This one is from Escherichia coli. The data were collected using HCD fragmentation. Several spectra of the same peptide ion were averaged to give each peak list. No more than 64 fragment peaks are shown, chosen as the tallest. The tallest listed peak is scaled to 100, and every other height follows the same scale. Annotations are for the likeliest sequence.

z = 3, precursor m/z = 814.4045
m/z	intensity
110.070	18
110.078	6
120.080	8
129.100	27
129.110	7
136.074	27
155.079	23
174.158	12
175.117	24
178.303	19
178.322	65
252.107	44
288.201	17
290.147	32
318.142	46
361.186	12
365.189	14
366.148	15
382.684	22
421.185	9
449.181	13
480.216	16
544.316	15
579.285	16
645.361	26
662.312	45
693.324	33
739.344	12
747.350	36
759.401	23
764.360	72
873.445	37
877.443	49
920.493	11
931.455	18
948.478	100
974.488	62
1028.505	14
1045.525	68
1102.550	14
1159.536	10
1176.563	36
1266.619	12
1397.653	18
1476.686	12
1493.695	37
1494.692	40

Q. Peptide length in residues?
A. The peptide is 22 residues long.

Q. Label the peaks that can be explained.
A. 175.117 [y1+ +R]; 288.201 [y2+ +L]; 544.316 [y4+ +QQ]; 645.361 [y5+ +T]; 759.401 [y6+ +N]; 873.445 [y7+ +N]; 974.488 [y8+ +T]; 1176.563 [y10+ +MA]; 1493.695 [y13+ +PGY]; 747.350 [y13++]; 252.107 [b2+ +HN]; 365.189 [b3+ +I]; 480.216 [b4+ +N(+0.98)]; 579.285 [b5+ +V]; 290.147 [b5++]; 693.324 [b6+ +N]; 764.360 [b7+ +A]; 382.684 [b7++]; 877.443 [b8+ +I]; 948.478 [b9+ +A]; 1045.525 [b10+ +P]; 1102.550 [b11+ +G]; 1159.536 [y10-NH3+]; 1476.686 [y13-NH3+]; 931.455 [b9-NH3+]; 1028.505 [b10-NH3+]; 920.493 [a9+]; 155.079 [internal PG]; 318.142 [internal PGY]; 366.148 [internal YMA]; 449.181 [internal PGYM]; 110.070 [imm(H)]; 129.110 [imm(R)]; 136.074 [imm(Y)]; 1494.692 [y13+ isotope]

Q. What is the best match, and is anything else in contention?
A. HNIN(+0.98)VNAIAPGYMATNNTQQLR, 0.98

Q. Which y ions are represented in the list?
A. y1, y2, y4, y5, y6, y7, y8, y10 and y13.

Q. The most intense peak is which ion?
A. Peak m/z 948.478 -> b9+: the first 9 residues (HNINVNAIA), charge 1+.

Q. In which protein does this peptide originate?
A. 2-dehydro-3-deoxy-D-gluconate 5-dehydrogenase (kduD, P37769), residues 179 to 200.

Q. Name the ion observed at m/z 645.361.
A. The identity of the m/z 645.361 peak is y5+: the last 5 residues (TQQLR), charge 1+.